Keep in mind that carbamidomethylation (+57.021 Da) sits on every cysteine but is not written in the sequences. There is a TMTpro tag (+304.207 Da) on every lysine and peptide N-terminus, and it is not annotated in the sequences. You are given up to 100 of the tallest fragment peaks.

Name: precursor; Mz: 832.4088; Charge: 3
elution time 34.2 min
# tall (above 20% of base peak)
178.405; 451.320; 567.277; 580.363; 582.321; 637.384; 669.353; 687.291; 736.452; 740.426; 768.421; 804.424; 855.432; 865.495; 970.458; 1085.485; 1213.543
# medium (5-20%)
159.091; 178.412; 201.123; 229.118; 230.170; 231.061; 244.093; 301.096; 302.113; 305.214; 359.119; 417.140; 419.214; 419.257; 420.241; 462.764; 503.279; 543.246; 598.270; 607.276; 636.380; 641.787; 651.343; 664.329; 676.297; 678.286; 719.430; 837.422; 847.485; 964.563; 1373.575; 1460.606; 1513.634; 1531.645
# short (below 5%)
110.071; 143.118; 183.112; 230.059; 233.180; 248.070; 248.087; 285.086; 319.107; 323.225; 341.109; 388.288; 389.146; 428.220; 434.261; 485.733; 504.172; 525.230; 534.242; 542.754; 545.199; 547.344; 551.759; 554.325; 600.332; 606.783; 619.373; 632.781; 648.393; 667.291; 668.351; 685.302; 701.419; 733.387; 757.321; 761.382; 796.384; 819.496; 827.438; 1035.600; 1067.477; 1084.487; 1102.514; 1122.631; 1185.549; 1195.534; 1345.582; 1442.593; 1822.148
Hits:
* NYSWDDQCSAVEVGEK [very strong]
Theoretical neutral mass: 2494.1931 Da; Intensity explained: 63%; Protein match: Zinc finger FYVE domain-containing protein 9 (ZFYVE9, O95405); Position in protein: 119-134; Organism: Homo sapiens; Residues the ladder does not order: none
Identified fragments: 451.320 -> y1, 580.363 -> y2, 637.384 -> y3, 736.452 -> y4, 865.495 -> y5, 964.563 -> y6, 1035.600 -> y7, 1122.631 -> y8, 419.257 -> b1, 582.321 -> b2, 669.353 -> b3, 855.432 -> b4, 970.458 -> b5, 1085.485 -> b6, 1213.543 -> b7, 1373.575 -> b8, 1460.606 -> b9, 1531.645 -> b10, 619.373 -> y3-H2O, 719.430 -> y4-NH3, 847.485 -> y5-H2O, 651.343 -> b3-H2O, 837.422 -> b4-H2O, 1067.477 -> b6-H2O, 1195.534 -> b7-H2O, 1442.593 -> b9-H2O, 1513.634 -> b10-H2O, 554.325 -> a2, 827.438 -> a4, 1185.549 -> a7, 1345.582 -> a8, 201.123 -> internal VE-CO, 229.118 -> internal VE, 230.059 -> internal CS-H2O, 231.061 -> internal DD, 244.093 -> internal DQ, 248.070 -> internal CS, 301.096 -> internal CSA-H2O, 302.113 -> internal WD, 319.107 -> internal CSA, 359.119 -> internal DDQ, 389.146 -> internal SWD, 417.140 -> internal WDD, 504.172 -> internal SWDD, 545.199 -> internal WDDQ, 159.091 -> W immonium, 305.214 -> whole tag

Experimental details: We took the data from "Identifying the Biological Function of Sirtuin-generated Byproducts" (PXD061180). Sample organism: Homo sapiens. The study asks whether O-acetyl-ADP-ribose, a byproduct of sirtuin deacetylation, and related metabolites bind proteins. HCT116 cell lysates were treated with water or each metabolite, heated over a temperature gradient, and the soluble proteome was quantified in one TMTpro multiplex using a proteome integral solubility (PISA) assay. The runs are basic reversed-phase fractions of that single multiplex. The sample: strain: HCT116; material: cell lysate; extract: soluble fraction after 48-58 °C heat gradient; multiplexed treatments: water control, O-acetyl-ADP-ribose, ADP-ribose, nicotinamide, NAD, AMP (1 mM each). The digest was prepared with trypsin. Acquisition: HCD on Orbitrap Fusion Lumos.